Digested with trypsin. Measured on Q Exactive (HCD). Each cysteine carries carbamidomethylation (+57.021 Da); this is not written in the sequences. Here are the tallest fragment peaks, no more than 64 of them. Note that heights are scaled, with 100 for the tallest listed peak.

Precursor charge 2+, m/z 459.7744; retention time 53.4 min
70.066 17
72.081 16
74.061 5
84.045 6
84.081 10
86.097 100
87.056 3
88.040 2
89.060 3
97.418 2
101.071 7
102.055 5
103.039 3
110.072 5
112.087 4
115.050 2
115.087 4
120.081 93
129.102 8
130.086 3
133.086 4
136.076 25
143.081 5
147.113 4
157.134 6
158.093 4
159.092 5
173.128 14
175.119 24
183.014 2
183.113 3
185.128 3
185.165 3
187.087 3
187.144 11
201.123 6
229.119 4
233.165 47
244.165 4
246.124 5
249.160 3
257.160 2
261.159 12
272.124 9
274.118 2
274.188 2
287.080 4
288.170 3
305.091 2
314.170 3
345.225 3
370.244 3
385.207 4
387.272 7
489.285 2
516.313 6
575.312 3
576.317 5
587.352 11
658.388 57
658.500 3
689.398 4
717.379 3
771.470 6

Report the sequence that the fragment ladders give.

The 2+ precursor ion, m/z 459.7744, has neutral mass 917.534 Da.

From a start of water plus a proton (19.018), the y ions read from the C-terminal end:
y1 175.119: +156.101 = R
y2 274.188: +99.069 = V
y3 387.272: +113.084 = L/I
y4 516.313: +129.041 = E
y5 587.352: +71.039 = A
y6 658.388: +71.036 = A
y7 771.470: +113.082 = L/I
Whole peptide (MH+) minus the last y ion: 147.07 = F

The sequence assigned to this spectrum is FLAAELVR, and its computed mass is 917.533 Da. Caveat: nothing in these steps tells L from I.

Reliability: near certain, 99%
Marked peaks:
72.081,immonium V
84.045,immonium E-H2O
86.097,immonium L/I
102.055,immonium E
112.087,immonium R-NH3
115.087,internal-AA-CO
120.081,immonium F
143.081,internal-AA
157.134,internal-LA-CO
158.093,y1-NH3+
175.119,y1+
185.128,internal-LA
233.165,a2+
257.160,y2-NH3+
261.159,b2+
272.124,internal-AAE
274.188,y2+
314.170,internal-AEL
370.244,y3-NH3+
385.207,internal-LAAE
387.272,y3+
516.313,y4+
587.352,y5+
658.388,y6+
771.470,y7+